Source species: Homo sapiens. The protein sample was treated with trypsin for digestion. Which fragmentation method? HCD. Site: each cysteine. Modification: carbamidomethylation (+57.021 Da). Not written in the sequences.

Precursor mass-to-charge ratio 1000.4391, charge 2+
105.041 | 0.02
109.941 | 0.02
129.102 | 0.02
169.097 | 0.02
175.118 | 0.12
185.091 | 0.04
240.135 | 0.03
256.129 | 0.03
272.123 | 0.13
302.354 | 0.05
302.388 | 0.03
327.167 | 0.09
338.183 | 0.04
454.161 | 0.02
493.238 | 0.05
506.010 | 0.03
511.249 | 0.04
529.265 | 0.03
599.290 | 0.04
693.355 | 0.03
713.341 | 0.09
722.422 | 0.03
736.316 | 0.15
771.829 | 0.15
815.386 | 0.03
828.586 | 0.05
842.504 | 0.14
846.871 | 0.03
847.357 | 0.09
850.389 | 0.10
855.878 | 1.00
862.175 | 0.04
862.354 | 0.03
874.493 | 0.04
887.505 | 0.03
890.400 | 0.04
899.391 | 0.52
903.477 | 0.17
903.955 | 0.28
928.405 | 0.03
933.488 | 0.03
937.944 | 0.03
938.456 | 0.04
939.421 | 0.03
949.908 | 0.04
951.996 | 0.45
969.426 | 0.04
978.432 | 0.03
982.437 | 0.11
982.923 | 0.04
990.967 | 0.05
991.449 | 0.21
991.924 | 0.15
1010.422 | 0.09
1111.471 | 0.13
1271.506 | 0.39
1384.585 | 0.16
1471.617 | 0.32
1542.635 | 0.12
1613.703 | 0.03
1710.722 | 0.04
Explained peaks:
* 169.097 = int PA
* 175.118 = y1
* 185.091 = b2-H2O
* 240.135 = int PAA
* 256.129 = int SPA
* 272.123 = b3-H2O
* 327.167 = int SPAA
* 338.183 = y2
* 511.249 = b6-H2O
* 529.265 = b6
* 599.290 = y4
* 713.341 = y5
* 736.316 = y11++
* 771.829 = y12++
* 846.871 = y14-H2O++
* 847.357 = y14-NH3++
* 850.389 = y6
* 855.878 = y14++
* 890.400 = y15-H2O++
* 899.391 = y15++
* 949.908 = y16++
* 991.449 = p-H2O++
* 991.924 = p-NH3++
* 1010.422 = y7
* 1111.471 = y8
* 1271.506 = y9
* 1384.585 = y10
* 1471.617 = y11
* 1542.635 = y12
* 1613.703 = y13
* 1710.722 = y14
Sequences that fit: {"TTSPAASICTCHNNFYR": "near certain, 99%"}
Mods: only the fixed ones
Monoisotopic mass: 1998.8676 Da
Mass error: -2.0 ppm
Bond coverage: 15 of 16
Protein match: Ephrin type-B receptor 3 (EPHB3, P54753)
Protein's organism: Homo sapiens